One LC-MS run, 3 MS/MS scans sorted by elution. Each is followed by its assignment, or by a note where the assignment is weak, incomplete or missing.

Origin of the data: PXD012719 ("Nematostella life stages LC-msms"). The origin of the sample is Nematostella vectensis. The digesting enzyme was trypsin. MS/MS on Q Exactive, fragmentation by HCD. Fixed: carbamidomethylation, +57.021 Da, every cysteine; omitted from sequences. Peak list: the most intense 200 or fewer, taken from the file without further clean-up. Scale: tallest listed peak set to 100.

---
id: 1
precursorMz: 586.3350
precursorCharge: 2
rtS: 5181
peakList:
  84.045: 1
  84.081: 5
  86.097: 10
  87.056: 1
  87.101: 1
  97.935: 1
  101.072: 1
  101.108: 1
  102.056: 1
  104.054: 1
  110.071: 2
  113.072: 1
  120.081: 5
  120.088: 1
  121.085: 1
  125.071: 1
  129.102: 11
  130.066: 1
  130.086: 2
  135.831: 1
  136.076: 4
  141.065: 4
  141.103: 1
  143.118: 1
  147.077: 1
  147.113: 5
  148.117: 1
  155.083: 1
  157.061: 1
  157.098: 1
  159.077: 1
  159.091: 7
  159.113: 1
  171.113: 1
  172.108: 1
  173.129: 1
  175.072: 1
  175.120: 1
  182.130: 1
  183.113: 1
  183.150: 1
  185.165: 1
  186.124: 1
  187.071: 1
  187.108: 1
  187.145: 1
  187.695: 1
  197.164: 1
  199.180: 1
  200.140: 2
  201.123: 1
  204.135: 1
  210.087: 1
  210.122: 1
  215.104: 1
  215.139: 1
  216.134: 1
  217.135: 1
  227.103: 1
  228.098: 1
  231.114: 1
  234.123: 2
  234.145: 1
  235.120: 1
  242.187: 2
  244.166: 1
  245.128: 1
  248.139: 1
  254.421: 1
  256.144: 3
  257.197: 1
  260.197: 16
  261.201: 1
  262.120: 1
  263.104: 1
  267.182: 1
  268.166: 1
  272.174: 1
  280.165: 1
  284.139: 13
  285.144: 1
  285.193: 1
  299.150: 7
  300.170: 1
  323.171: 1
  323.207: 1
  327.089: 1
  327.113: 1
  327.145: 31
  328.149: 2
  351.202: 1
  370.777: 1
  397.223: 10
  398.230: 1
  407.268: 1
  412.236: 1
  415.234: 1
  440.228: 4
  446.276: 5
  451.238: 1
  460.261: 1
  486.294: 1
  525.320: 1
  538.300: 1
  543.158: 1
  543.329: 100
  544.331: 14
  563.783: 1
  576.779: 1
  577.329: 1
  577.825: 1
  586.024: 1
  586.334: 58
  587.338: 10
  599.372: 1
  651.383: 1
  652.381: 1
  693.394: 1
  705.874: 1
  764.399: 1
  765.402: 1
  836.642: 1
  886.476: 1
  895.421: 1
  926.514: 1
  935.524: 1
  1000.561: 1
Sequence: no peptide assigned

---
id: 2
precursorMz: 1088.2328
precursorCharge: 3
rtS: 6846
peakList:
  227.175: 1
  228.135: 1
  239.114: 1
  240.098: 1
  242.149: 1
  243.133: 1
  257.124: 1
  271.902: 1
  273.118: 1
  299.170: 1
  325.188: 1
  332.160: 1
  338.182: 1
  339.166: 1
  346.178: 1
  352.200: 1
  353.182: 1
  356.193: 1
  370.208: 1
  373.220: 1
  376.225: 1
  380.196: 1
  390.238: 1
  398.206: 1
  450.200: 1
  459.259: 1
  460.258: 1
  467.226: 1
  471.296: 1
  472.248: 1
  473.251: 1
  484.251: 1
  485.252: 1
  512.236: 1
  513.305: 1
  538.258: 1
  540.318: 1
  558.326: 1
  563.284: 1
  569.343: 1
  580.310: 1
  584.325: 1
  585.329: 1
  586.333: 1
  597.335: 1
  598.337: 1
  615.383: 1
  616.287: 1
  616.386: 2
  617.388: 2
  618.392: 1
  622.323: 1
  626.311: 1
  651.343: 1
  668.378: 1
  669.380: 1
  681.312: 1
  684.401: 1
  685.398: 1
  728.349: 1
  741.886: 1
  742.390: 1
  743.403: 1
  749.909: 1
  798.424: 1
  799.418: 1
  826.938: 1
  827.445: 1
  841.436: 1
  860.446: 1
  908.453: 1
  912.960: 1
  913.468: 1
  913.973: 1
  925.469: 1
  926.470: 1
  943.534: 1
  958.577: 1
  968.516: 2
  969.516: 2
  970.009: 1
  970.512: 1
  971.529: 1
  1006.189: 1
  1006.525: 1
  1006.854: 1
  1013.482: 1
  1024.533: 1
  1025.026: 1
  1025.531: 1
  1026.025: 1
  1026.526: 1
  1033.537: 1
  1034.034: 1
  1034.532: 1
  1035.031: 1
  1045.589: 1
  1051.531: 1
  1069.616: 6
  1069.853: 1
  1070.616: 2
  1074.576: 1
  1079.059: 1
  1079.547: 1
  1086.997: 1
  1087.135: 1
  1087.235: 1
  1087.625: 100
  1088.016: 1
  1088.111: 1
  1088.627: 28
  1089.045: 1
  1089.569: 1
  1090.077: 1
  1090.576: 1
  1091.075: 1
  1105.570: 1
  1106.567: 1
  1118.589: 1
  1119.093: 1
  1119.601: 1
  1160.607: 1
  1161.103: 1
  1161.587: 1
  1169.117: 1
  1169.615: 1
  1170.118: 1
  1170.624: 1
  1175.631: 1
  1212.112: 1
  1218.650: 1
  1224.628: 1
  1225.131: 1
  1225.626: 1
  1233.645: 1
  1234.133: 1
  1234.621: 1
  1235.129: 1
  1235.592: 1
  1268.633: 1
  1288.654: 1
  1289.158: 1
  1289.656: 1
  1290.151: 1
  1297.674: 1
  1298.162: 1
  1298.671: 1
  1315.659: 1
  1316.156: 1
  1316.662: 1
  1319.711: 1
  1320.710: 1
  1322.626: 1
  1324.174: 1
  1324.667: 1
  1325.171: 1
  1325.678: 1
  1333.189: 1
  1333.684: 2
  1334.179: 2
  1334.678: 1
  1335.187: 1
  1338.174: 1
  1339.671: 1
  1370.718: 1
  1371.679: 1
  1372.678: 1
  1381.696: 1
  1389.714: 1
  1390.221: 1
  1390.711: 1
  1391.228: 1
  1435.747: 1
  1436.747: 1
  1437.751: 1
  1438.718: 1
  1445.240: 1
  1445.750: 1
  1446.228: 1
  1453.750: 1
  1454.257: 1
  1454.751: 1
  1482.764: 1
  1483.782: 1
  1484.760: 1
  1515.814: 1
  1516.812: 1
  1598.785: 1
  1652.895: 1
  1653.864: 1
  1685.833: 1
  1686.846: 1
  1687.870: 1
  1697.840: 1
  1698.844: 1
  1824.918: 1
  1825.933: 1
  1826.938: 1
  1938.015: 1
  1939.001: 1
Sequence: unknown

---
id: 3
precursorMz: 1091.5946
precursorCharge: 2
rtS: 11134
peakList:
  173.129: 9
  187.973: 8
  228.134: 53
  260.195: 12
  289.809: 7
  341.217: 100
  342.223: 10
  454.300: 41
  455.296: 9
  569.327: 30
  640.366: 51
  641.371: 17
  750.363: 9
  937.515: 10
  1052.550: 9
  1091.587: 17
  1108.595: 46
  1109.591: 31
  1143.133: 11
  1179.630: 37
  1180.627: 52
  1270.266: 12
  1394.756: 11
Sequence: not identified